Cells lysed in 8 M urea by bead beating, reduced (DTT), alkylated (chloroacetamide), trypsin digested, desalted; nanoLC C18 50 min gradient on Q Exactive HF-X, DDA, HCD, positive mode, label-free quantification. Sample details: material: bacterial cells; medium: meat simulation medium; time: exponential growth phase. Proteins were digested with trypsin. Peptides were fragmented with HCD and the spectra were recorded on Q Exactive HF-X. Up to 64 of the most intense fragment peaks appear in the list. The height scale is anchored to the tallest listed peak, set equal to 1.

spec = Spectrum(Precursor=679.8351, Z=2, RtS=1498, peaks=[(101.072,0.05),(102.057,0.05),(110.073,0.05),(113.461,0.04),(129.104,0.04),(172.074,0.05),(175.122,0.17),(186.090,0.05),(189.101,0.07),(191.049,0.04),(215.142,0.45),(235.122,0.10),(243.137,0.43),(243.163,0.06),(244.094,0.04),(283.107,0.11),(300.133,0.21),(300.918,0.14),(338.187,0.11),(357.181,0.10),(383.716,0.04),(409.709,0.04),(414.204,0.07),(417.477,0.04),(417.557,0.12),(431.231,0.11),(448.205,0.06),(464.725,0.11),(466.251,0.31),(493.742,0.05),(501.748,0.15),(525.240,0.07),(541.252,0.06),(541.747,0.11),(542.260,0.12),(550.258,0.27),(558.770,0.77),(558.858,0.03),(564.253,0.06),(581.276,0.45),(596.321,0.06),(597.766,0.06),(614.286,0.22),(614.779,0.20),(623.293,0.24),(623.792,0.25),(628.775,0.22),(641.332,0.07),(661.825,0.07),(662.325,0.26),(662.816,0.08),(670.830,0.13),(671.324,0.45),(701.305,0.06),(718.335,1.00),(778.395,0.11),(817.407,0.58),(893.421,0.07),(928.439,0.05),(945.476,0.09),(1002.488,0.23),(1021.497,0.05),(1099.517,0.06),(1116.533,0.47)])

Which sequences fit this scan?
LENGQVHDQYR
P(correct): 0.99

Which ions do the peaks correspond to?
175.12,y1
338.19,y2
466.25,y3
581.28,y4
718.34,y5
817.41,y6
1002.49,y8
501.75,y8²⁺
1116.53,y9
558.77,y9²⁺
623.29,y10²⁺
243.14,b2
357.18,b3
414.20,b4
542.26,b5
641.33,b6
778.40,b7
893.42,b8
564.25,y4-NH3
701.31,y5-NH3
928.44,y7-NH3
464.73,y7-NH3²⁺
550.26,y9-NH3²⁺
614.29,y10-H2O²⁺
614.78,y10-NH3²⁺
525.24,b5-NH3
215.14,a2
670.83,precursor-H2O²⁺
671.32,precursor-NH3²⁺
172.07,int(NG)
186.09,int(GQ)
244.09,int(EN)
300.13,int(NGQ)
101.07,imm(Q)
102.06,imm(E)
110.07,imm(H)
623.79,y10²⁺ M+1

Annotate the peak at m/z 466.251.
The ion observed at m/z 466.251 is y3. It represents the last 3 residues (QYR), charge 1+.

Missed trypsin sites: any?
Zero missed sites.

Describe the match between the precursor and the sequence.
Since the calculated m/z is 679.8260, the error works out to +13.4 ppm.

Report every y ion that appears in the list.
y1, y2, y3, y4, y5, y6, y8, y9 and y10.